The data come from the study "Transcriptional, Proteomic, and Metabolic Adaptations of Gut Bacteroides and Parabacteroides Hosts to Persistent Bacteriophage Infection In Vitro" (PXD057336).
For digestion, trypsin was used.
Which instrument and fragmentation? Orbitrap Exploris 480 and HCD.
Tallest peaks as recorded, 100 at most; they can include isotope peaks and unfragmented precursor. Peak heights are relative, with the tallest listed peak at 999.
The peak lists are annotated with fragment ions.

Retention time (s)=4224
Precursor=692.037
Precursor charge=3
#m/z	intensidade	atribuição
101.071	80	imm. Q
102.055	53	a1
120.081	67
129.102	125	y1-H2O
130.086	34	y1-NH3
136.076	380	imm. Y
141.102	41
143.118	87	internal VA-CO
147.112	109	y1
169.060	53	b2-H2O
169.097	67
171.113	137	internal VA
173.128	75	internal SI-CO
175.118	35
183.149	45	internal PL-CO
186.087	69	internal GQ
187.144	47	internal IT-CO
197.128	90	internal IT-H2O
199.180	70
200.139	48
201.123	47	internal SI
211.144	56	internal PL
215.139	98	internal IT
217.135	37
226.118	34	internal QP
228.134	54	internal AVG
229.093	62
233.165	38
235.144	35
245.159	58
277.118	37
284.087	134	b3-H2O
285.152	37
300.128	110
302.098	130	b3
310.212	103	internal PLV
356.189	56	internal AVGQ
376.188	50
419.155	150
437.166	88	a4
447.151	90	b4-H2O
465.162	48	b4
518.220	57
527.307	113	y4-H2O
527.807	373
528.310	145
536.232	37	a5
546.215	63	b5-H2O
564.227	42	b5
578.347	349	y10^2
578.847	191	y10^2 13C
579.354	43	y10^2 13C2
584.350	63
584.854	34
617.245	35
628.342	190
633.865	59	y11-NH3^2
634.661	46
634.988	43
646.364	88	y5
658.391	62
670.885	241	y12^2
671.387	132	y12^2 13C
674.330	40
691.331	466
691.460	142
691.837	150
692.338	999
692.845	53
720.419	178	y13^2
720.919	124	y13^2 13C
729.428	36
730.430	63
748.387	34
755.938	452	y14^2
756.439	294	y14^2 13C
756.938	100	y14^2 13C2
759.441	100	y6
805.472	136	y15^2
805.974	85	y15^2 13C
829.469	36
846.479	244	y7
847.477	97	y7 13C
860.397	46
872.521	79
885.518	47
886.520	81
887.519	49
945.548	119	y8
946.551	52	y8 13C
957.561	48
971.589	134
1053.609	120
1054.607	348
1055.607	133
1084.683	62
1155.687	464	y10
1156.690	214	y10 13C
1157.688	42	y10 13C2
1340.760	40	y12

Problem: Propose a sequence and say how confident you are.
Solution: EGDYVAVGQPLVSITQNRK (near certain)
Probable co-eluting peptide: NNAIVLTPSVTVR/2 at m/z 692.41, with 175.12 [y1], 229.09 [b2], 300.13 [b3], 658.39 [y6], 872.52 [y8], 971.59 [y9]